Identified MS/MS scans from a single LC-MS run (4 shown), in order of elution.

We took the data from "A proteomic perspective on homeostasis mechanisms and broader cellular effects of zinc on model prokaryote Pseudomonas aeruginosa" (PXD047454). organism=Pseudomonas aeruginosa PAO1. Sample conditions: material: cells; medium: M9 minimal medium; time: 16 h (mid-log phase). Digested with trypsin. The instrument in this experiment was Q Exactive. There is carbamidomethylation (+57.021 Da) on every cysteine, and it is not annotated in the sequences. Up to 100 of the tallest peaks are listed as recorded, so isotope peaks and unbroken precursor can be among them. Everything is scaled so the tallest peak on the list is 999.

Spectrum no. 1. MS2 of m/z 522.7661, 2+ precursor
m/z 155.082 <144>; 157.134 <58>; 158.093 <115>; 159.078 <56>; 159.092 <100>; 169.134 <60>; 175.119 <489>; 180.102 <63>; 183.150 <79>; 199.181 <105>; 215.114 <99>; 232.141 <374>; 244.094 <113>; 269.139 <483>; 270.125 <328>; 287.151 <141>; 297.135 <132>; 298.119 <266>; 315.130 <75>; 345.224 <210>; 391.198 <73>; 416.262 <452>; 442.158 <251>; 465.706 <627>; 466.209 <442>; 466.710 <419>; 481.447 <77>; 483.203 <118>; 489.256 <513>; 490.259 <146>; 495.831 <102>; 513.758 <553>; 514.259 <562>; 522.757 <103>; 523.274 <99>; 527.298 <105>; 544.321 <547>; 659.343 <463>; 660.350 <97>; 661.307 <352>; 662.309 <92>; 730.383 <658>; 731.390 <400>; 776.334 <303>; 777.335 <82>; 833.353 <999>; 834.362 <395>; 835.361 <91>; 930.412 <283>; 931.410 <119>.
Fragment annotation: 175.12 [y1 +R] | 232.14 [y2 +G] | 345.22 [y3 +L] | 416.26 [y4 +A] | 544.32 [y5 +Q] | 659.34 [y6 +D] | 730.38 [y7 +A] | 158.09 [y1-17] | 215.11 [y2-17] | 527.30 [y5-17] | 297.14 [b2-18] | 298.12 [b2-17] | 483.20 [b4-18] | 287.15 [a2] | 513.76 [precursor-18^2] | 244.09 [internal DQ] | 315.13 [internal ADQ] | 159.09 [imm. W] | 514.26 [precursor-18^2 13C] | 660.35 [y6 13C] | 731.39 [y7 13C]
Peptide candidates: {"QWADQALGR": "confident, 99%"}
Likely interfering peptide: LPGDGDWAGR (2+, m/z 522.25): 489.26 [y4] | 661.31 [y6] | 776.33 [y7] | 833.35 [y8] | 930.41 [y9]

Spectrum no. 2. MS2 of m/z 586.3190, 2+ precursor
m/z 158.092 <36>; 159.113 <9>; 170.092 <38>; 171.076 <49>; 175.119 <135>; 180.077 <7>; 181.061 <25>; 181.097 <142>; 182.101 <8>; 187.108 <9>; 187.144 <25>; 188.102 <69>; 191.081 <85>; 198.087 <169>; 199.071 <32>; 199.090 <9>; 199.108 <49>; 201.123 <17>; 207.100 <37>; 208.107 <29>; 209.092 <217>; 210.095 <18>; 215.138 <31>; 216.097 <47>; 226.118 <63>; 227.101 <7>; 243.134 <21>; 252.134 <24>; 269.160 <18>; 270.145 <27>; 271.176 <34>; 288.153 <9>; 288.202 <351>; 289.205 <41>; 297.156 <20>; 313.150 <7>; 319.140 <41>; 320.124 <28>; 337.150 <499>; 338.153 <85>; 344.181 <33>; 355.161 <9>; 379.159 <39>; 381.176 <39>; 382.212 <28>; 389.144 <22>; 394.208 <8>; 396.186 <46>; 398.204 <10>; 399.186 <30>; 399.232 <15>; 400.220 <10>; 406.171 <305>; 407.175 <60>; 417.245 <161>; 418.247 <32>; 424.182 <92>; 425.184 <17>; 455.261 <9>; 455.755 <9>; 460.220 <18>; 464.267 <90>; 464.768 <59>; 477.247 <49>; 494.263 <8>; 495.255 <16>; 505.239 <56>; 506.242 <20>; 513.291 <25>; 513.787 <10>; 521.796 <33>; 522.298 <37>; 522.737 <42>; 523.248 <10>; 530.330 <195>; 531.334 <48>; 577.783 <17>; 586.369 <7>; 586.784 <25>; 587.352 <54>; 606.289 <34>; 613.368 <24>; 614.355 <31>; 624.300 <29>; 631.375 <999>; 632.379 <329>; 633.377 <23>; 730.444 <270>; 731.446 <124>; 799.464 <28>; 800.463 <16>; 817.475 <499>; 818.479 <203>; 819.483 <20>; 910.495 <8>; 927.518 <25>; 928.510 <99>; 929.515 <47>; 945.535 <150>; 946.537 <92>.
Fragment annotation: 175.12 [y1 +R] | 288.20 [y2 +L] | 417.25 [y3 +E] | 530.33 [y4 +L] | 631.38 [y5 +T] | 730.44 [y6 +V] | 817.48 [y7 +S] | 945.54 [y8 +Q] | 521.80 [y9^2 +P] | 227.10 [b2 +EP] | 355.16 [b3 +Q] | 158.09 [y1-17] | 271.18 [y2-17] | 399.23 [y3-18] | 400.22 [y3-17] | 613.37 [y5-18] | 614.36 [y5-17] | 799.46 [y7-18] | 927.52 [y8-18] | 928.51 [y8-17] | 464.27 [y8-18^2] | 209.09 [b2-18] | 337.15 [b3-18] | 424.18 [b4-18] | 523.25 [b5-18] | 624.30 [b6-18] | 199.11 [a2] | 159.11 [internal SV-28] | 187.11 [internal SV] | 187.14 [internal TL-28] | 188.10 [internal QS-28] | 198.09 [internal QS-18] | 201.12 [internal VT] | 215.14 [internal TL] | 216.10 [internal QS] | 226.12 [internal PQ] | 243.13 [internal LE] | 270.15 [internal SVT-18] | 288.15 [internal SVT] | 313.15 [internal PQS] | 344.18 [internal TLE] | 199.09 [internal QS-18 13C] | 210.10 [b2-18 13C] | 289.21 [y2 13C] | 338.15 [b3-18 13C] | 418.25 [y3 13C] | 425.18 [b4-18 13C] | 464.77 [y8-18^2 13C] | 522.30 [y9^2 13C] | 531.33 [y4 13C] | 632.38 [y5 13C] | 633.38 [y5 13C2] | 731.45 [y6 13C] | 800.46 [y7-18 13C] | 818.48 [y7 13C] | 819.48 [y7 13C2] | 929.52 [y8-17 13C] | 946.54 [y8 13C]
Peptide candidates: {"EPQSVTLELR": "confident, 99%"}

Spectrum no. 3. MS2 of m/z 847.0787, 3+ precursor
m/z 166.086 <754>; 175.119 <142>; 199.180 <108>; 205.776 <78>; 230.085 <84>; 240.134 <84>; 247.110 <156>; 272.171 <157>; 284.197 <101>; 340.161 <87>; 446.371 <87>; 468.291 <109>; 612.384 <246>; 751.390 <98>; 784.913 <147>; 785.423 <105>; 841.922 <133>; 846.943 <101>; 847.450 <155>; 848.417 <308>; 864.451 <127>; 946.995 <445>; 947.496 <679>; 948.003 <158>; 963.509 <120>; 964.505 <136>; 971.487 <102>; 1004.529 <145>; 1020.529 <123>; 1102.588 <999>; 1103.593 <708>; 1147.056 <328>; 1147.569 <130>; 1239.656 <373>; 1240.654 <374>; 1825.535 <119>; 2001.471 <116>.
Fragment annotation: 175.12 [y1 +R] | 612.38 [y5] | 1102.59 [y9] | 1239.66 [y10 +H] | 841.92 [y15^2] | 947.00 [y17^2 +PL] | 1147.06 [y21^2] | 247.11 [b2 +VM(ox)] | 947.50 [y17^2 13C] | 948.00 [y17^2 13C2] | 1103.59 [y9 13C] | 1240.65 [y10 13C]
Peptide candidates: {"VM(ox)NGDNPLDASAVHPETYPLVQR": "fairly confident, 90%"}

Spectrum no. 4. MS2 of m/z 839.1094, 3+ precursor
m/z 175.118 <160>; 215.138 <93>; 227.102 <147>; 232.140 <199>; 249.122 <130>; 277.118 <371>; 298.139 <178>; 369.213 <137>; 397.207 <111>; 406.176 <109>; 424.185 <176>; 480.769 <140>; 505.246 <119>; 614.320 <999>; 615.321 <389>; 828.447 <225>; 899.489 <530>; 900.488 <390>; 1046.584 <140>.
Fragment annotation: 175.12 [y1 +R] | 232.14 [y2 +G] | 614.32 [y6] | 828.45 [y8 +TL] | 899.49 [y9 +A] | 277.12 [b2 +EF] | 424.19 [b3 +F] | 406.18 [b3-18] | 505.25 [b4-18] | 249.12 [a2] | 215.14 [internal TL] | 227.10 [internal PE] | 298.14 [internal PEA] | 369.21 [internal TLPG] | 397.21 [internal PEAV] | 615.32 [y6 13C] | 900.49 [y9 13C]
Peptide candidates: {"EFFVLPEAVIEENVATLPGLDGR": "fairly confident, 90%"}